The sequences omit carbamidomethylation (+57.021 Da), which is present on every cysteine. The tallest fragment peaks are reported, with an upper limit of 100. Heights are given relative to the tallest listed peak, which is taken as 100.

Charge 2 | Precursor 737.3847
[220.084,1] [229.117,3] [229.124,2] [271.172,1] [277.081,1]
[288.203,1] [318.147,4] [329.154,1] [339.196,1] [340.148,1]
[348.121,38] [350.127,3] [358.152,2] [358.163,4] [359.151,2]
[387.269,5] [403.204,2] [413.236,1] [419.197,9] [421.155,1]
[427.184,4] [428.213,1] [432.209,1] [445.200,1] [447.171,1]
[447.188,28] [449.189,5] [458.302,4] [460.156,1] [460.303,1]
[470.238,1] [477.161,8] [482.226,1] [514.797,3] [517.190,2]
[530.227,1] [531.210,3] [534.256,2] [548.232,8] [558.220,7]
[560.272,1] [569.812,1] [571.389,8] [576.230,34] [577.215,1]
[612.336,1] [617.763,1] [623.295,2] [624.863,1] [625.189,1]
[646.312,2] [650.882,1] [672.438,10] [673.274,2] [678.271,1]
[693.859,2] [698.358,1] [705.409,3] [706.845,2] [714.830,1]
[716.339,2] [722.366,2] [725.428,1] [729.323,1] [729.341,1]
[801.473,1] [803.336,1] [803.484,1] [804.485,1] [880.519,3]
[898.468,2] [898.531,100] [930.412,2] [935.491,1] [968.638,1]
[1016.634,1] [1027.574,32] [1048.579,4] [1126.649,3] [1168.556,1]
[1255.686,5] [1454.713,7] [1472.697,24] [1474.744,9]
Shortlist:
1) SMEVEPETLAVLR (0.99)
Chemical formula: C63H108N16O22S; Theoretical neutral mass: 1472.7545 Da; Precursor error: +0.2 ppm; Share of listed intensity explained: 66%; Cleavages seen: 11 of 12; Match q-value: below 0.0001; From protein: site-specific DNA-methyltransferase (adenine-specific) (Amuc_1915, B2UNL2); Residues: 716-728; Protein's organism: Akkermansia muciniphila; Neutral mass: 1472.755 Da
Fragment annotation: 288.203 y2 +LR | 387.269 y3 +V | 458.302 y4 +A | 571.389 y5 +L | 672.438 y6 +T | 801.473 y7 +E | 898.531 y8 +P | 1027.574 y9 +E | 1126.649 y10 +V | 1255.686 y11 +E | 693.859 y12²⁺ +M | 348.121 b3 +SME | 447.188 b4 +V | 576.230 b5 +E | 673.274 b6 +P | 271.172 y2-NH3 | 880.519 y8-H2O | 558.220 b5-H2O | 1168.556 b11-H2O | 548.232 a5 | 229.117 internal-EV

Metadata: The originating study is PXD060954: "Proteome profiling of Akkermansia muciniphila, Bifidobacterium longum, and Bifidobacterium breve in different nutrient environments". The biological source of the sample is Akkermansia muciniphila ATCC BAA-835. Sample details: strain: ATCC BAA-835; treatment: monoculture; medium: BHI base medium; material: cell pellet; time: 24 h. Digestion protease: trypsin. Which instrument? timsTOF Pro.